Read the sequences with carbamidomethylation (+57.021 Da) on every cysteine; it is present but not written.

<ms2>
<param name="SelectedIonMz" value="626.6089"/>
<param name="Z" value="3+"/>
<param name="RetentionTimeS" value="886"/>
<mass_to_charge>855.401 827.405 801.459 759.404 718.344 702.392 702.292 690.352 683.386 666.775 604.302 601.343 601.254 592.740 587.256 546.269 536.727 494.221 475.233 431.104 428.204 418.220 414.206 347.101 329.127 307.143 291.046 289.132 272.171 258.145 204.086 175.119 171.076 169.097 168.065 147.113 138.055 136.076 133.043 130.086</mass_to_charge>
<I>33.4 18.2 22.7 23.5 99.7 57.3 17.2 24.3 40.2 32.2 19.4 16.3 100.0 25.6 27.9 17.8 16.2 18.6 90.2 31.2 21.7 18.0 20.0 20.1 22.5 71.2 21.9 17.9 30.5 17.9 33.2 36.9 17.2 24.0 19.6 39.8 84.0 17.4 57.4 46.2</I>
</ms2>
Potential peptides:
* RFNWNHCGEMAPACK	99%
Modified residues: only the fixed ones; Calculated monoisotopic mass: 1876.7920 Da; Precursor error: +6.9 ppm; Intensity explained: 61%; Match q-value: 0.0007; Source protein: Folate receptor alpha (FOLR1, P15328); Observed mass: 1876.805 Da; Specificity: one end was not made by the enzyme; Residues the ladder does not order: R1-N3, C7-G8, P12-A13
Annotated peaks: y1-NH3 (130.086), immonium C(cam) (133.043), y1 (147.113), int. AP (169.097), y2-H2O (289.132), y2 (307.143), int. PAC (329.127), int. CGE (347.101), b3 (418.220), b6^2 (428.204), y4 (475.233), b8^2 (536.727), y5 (546.269), b9-NH3^2 (592.740), b9^2 (601.254), b4 (604.302), b10^2 (666.775), a5 (690.352), b11^2 (702.292), b5 (718.344), a6 (827.405), b6 (855.401)

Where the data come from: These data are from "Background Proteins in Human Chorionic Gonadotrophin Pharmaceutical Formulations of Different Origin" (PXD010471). The material is from Homo sapiens. The digestion used trypsin. Spectra from Q Exactive, fragmentation method HCD.